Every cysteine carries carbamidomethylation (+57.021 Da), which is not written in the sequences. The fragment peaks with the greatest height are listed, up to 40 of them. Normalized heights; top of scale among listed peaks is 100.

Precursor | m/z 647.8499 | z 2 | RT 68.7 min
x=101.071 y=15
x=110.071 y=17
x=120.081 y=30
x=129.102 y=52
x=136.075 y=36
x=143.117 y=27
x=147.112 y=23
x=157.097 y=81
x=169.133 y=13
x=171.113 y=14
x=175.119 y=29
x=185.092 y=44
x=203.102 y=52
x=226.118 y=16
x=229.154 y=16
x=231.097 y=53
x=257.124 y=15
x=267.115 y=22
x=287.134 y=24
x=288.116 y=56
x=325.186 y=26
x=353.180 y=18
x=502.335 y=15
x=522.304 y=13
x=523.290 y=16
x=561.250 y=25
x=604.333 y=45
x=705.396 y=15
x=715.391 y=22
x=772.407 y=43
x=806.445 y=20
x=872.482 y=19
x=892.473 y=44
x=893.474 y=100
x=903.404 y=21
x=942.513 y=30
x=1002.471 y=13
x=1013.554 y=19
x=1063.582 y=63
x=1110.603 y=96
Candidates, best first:
- SPPAGLGPQPAFR - 0.99
Modified residues: none
Elemental formula: C59H91N17O16
Intensity explained: 41%
Backbone bonds with an ion: 7 of 12
Cleavage: one end was not made by the enzyme
Order not shown by the fragments: G5-L6, P8-F12
Fragment matches: 101.071: Imm-Q | 120.081: Imm-F | 157.097: a2 | 175.119: y1 | 185.092: b2 | 226.118: PAG internal | 325.186: a4 | 353.180: b4 | 523.290: b6 | 604.333: y12(2+) | 715.391: y6 | 772.407: y7 | 942.513: y9 | 1013.554: y10 | 1110.603: y11

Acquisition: The biological material was derived from Mus musculus. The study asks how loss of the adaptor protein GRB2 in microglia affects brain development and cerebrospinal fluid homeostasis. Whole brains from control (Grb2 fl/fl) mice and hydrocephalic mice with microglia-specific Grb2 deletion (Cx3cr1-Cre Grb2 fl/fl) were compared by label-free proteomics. Recorded for this sample: material: whole brain; genotype: microglia-specific Grb2 knockout (Cx3cr1-Cre Grb2 fl/fl); health: hydrocephalus. Proteolytic enzyme: trypsin. Acquisition: HCD on Q Exactive Plus.